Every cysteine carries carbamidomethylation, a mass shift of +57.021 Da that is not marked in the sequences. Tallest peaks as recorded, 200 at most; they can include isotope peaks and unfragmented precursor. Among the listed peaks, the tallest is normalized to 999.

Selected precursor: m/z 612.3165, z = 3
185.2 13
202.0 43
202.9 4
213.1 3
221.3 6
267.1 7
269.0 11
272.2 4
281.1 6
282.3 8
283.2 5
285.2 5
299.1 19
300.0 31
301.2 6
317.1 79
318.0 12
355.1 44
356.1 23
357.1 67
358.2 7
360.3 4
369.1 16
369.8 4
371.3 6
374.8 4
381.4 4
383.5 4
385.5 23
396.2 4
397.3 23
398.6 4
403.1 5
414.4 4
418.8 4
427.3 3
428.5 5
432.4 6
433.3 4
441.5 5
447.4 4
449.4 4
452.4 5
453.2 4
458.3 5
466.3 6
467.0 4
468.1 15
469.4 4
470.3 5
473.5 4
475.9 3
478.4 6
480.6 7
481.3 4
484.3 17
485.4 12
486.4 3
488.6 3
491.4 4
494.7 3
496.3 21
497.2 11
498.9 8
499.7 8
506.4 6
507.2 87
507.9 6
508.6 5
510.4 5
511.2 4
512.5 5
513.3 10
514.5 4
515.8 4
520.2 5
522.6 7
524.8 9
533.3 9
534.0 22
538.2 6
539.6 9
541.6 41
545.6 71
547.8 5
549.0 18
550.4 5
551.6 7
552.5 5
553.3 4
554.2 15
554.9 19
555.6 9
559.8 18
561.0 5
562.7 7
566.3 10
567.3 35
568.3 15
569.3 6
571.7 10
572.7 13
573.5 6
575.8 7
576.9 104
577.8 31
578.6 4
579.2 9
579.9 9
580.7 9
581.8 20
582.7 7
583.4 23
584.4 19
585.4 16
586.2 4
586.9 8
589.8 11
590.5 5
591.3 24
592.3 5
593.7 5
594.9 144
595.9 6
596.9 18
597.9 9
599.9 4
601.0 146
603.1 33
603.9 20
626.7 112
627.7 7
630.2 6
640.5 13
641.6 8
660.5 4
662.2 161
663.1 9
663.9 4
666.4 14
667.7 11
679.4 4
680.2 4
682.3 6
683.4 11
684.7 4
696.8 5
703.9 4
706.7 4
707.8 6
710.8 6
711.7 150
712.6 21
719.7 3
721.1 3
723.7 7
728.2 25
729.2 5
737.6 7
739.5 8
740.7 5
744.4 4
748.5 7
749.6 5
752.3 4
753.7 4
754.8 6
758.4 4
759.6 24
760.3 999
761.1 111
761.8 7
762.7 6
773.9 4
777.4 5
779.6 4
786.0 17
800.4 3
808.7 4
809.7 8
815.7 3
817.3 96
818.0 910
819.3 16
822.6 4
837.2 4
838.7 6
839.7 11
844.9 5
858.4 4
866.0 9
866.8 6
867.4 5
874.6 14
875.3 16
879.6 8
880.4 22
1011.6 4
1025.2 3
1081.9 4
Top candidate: SNDPVAVAFADM(+15.99)LKVNK
Chance of being right: 0.99
Modifications: oxidation on M12
Calculated monoisotopic mass: 1833.9295 Da
Intensity explained: 41%
Bond coverage: 7 of 16
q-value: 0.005
Source protein: Tropomodulin-3 (Tmod3, Q9JHJ0)
Order taken from the database: S1-N2, F9-K17
Annotated peaks:
- y9++, 541.6
- y10++, 576.9
- y11++, 626.7
- y12++, 662.2
- y13++, 711.7
- y14++, 760.3
- y14+++, 507.2
- y15++, 817.3
- y15+++, 545.6
- b2+, 202.0
- b3+, 317.1
- b3-NH3+, 300.0
- b5-NH3+, 496.3
- b6-NH3+, 567.3
- b6-NH3+ isotope, 568.3

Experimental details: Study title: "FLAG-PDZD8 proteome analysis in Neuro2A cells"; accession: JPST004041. Sample from Mus musculus. Experimental condition: strain: Neuro2A; material: cells; extract: anti-FLAG immunoprecipitate, SDS-PAGE. Enzymatic digestion was performed using trypsin. Spectra were acquired on LTQ Orbitrap. Fragment masses are of low resolution, good to about 0.5 m/z.